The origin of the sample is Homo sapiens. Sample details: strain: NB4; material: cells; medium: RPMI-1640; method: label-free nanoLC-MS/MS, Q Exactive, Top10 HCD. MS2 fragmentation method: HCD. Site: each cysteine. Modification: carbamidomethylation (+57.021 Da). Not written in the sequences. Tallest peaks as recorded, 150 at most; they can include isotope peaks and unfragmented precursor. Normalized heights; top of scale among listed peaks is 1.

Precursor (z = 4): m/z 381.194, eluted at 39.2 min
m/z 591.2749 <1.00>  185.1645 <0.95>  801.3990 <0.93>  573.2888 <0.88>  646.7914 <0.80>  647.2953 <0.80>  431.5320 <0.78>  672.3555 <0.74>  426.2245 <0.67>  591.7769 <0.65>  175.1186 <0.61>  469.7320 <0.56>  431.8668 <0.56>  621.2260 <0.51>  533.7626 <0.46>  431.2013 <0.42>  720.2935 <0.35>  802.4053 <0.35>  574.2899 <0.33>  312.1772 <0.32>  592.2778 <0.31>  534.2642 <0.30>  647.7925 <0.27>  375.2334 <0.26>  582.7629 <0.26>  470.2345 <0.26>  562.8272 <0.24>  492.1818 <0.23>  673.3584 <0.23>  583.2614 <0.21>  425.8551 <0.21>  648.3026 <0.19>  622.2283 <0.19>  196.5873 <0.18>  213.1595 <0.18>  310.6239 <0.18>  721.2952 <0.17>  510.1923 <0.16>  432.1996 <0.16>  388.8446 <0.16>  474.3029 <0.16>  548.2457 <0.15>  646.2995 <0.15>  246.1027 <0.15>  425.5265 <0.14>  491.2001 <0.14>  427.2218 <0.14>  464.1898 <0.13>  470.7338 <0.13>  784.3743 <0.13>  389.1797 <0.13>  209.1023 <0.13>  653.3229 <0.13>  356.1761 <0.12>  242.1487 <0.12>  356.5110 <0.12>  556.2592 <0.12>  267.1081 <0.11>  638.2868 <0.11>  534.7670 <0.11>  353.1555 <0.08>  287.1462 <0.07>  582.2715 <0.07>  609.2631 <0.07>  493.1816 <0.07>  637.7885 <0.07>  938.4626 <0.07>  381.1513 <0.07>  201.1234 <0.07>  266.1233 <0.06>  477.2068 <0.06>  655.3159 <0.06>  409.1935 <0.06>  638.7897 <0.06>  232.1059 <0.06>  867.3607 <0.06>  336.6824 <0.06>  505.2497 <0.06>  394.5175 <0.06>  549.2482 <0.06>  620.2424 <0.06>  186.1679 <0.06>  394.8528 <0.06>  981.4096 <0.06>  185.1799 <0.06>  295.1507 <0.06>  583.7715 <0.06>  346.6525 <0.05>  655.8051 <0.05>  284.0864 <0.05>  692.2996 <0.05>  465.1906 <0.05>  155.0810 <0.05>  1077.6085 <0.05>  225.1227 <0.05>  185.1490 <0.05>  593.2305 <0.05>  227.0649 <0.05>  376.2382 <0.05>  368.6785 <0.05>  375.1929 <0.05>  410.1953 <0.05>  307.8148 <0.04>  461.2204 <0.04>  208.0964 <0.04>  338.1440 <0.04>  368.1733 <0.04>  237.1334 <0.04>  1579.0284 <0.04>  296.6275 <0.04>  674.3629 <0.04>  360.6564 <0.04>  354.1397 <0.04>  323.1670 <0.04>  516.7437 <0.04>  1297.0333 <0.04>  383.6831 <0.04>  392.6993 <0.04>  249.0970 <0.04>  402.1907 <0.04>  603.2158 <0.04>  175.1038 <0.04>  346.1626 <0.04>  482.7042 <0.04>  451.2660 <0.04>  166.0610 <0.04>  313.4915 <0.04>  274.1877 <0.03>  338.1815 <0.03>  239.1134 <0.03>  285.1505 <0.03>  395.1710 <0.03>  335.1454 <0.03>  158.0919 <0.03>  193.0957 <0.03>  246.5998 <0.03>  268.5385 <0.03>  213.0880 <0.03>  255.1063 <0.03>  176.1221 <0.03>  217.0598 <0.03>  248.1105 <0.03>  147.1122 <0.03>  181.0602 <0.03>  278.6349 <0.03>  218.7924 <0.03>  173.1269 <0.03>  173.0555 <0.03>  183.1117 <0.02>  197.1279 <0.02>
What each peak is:
- 175.1186: y1 +R
- 312.1772: y2 +H
- 426.2245: y3 +N
- 573.2888: y4 +F
- 287.1462: y4^2+
- 672.3555: y5 +V
- 336.6824: y5^2+
- 801.3990: y6 +E
- 938.4626: y7 +H
- 469.7320: y7^2+
- 313.4915: y7^3+
- 505.2497: y8^2+ +A
- 533.7626: y9^2+ +G
- 356.1761: y9^3+
- 591.2749: y10^2+ +N(deam)
- 394.5175: y10^3+
- 213.1595: b2 +VL
- 158.0919: y1-NH3
- 295.1507: y2-NH3
- 409.1935: y3-NH3
- 556.2592: y4-NH3
- 278.6349: y4-NH3^2+
- 784.3743: y6-NH3
- 461.2204: y7-NH3^2+
- 582.2715: y10-H2O^2+
- 582.7629: y10-NH3^2+
- 646.2995: y11-H2O^2+
- 646.7914: y11-NH3^2+
- 185.1645: a2
- 173.0555: int(N(deam)G)
- 209.1023: int(AH)
- 239.1134: int(HE-CO)
- 242.1487: int(LQ)
- 249.0970: int(HE-H2O)
- 266.1233: int(GAH)
- 267.1081: int(HE)
- 338.1440: int(AHE)
- 381.1513: int(N(deam)GAH)
- 176.1221: y1 iso1
- 186.1679: a2 iso1
- 356.5110: y9^3+ iso1
- 394.8528: y10^3+ iso1
- 470.2345: y7^2+ iso1
- 470.7338: y7^2+ iso2
- 534.2642: y9^2+ iso1
- 534.7670: y9^2+ iso2
- 574.2899: y4 iso1
- 583.2614: y10-NH3^2+ iso1
- 591.7769: y10^2+ iso1
- 592.2778: y10^2+ iso2
- 647.2953: y11-NH3^2+ iso1
- 647.7925: y11-NH3^2+ iso2
- 673.3584: y5 iso1
- 674.3629: y5 iso2
- 802.4053: y6 iso1
Likeliest peptide: VLQN(deam)GAHEVFNHR, 98%
Observed mass: 1520.747 Da
Order not shown by the fragments: V1-L2